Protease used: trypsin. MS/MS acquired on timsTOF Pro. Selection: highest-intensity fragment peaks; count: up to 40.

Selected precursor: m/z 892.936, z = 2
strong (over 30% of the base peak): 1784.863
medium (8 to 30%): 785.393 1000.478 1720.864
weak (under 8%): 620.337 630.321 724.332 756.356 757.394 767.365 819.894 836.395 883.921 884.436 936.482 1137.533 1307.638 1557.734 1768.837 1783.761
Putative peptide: LNSYGLHPFYM[Oxidation]GLEK
Certainty: 99%
PTMs: oxidation on M11
Calculated mass: 1783.8603 Da
Cleavages seen: 7 of 14
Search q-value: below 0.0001
Neutral mass: 1783.857 Da
Order not fixed by the main ion series: S3-Y4, G5-L6, P8-F9, Y10-E14
Peak identities: y6 at 756.356, y8 at 1000.478, y9 at 1137.533, y11 at 1307.638, y13 at 1557.734, y14(2+) at 836.395, b7 at 785.393, b14(2+) at 819.894, y8-64 at 936.482, b6-18 at 630.321, a7 at 757.394, p-18(2+) at 883.921, p at 1784.863